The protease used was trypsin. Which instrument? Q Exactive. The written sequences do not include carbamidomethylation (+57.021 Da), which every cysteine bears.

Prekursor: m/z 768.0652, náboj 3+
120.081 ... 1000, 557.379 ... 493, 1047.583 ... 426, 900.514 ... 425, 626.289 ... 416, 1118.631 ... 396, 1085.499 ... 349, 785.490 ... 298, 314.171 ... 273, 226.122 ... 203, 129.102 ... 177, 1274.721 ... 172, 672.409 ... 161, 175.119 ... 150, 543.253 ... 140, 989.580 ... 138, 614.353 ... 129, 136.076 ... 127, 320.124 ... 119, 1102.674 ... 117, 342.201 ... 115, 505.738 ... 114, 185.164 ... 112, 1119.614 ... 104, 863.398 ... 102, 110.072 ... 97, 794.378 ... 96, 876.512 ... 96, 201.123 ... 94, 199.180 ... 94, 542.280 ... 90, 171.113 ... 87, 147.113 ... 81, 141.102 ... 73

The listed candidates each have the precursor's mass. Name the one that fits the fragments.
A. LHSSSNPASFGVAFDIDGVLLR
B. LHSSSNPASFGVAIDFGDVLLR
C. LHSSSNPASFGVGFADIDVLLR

LHSSSNPASFGVAFDIDGVLLR, labeled A. Ion types: b and y; matched: 12 for A, 9 for B and 7 for C.

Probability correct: 0.99
Peak annotations:
m/z 175.119: y1 +R
m/z 557.379: y5
m/z 672.409: y6 +D
m/z 785.490: y7 +I
m/z 900.514: y8 +D
m/z 1047.583: y9 +F
m/z 1118.631: y10 +A
m/z 1274.721: y12 +GV
m/z 626.289: b6
m/z 794.378: b8 +PA
m/z 1085.499: b11 +SFG
m/z 543.253: b11^2+
m/z 863.398: b9-H2O
m/z 505.738: b10-H2O^2+
m/z 171.113: int VA
m/z 110.072: immonium H
m/z 120.081: immonium F